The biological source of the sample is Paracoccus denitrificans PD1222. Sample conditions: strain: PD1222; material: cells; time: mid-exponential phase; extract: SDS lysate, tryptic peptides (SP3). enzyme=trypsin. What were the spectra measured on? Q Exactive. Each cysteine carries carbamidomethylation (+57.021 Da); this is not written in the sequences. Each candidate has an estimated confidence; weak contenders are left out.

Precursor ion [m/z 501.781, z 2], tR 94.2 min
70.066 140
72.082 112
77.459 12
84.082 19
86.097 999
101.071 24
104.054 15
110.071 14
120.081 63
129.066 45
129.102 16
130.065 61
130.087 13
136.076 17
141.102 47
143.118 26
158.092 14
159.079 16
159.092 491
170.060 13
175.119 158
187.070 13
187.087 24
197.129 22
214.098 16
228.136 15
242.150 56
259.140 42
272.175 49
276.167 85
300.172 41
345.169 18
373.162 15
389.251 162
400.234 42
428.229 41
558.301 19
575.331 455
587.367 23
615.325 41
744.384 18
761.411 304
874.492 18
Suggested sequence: AGLWWLTR 99%
Calculated mass: 1001.5447 Da | Explained intensity: 80% | Protein match: Short-chain dehydrogenase/reductase SDR (Pden_2311, A1B4F8) | Residues: 163-170 | Taxon: Paracoccus denitrificans | Neutral mass: 1001.547 Da | Order taken from the database: A1-G2
Labelled peaks: 86.097 [immonium L/I]; 101.071 [a2]; 129.066 [b2]; 158.092 [y1-NH3]; 159.092 [immonium W]; 175.119 [y1]; 242.150 [b3]; 259.140 [y2-NH3]; 272.175 [internal LW-CO]; 276.167 [y2]; 300.172 [internal LW]; 389.251 [y3]; 400.234 [a4]; 428.229 [b4]; 558.301 [y4-NH3]; 575.331 [y4]; 744.384 [y5-NH3]; 761.411 [y5]; 874.492 [y6]